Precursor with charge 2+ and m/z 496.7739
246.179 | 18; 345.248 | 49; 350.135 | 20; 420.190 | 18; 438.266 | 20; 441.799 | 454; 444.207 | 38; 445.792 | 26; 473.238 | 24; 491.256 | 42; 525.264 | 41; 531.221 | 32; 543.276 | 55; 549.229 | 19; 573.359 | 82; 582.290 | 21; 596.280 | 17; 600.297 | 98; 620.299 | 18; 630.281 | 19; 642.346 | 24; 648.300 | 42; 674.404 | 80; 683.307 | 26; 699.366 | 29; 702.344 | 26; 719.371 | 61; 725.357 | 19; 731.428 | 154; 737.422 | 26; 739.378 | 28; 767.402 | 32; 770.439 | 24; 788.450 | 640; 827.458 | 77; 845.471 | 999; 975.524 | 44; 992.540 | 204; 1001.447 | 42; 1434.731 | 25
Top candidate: FGGGTEVVVK (0.99)
Mods: none; Molecular formula: C45H73N11O14; Calculated monoisotopic mass: 991.5338 Da; Error: -0.6 ppm; Bonds covered: 8 of 9; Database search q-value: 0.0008; Measured neutral mass: 991.533 Da; Peptide ends: one end was not made by the enzyme
Ion assignments:
- y2, 246.18
- y3, 345.25
- b5, 420.19
- b6-H2O, 531.22
- b6, 549.23
- y5, 573.36
- a7, 620.30
- b7-H2O, 630.28
- b7, 648.30
- y6, 674.40
- y7, 731.43
- y8-H2O, 770.44
- y8, 788.45
- y9-H2O, 827.46
- y9, 845.47
- parent, 992.54

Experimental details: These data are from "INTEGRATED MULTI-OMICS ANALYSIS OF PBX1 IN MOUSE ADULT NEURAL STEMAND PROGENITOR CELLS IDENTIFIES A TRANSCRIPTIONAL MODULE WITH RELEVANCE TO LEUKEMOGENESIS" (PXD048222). Sample source (organism): Mus musculus. The digesting enzyme was trypsin. Data were collected on timsTOF Pro 2. Where isotope peaks gave a fragment's charge, it was converted to its singly charged m/z.